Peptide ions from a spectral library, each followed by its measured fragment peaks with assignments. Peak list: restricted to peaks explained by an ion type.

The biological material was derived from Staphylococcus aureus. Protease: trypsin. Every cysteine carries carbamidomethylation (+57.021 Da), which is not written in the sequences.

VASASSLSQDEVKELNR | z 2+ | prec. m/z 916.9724
258.144 28 b3
402.247 31 y3
659.387 32 y5
788.404 34 y14²⁺
887.497 47 y7
1130.588 28 y9
1217.620 100 y10
1330.693 31 y11
1417.727 56 y12
1504.771 33 y13
Certainty: near certain, 99%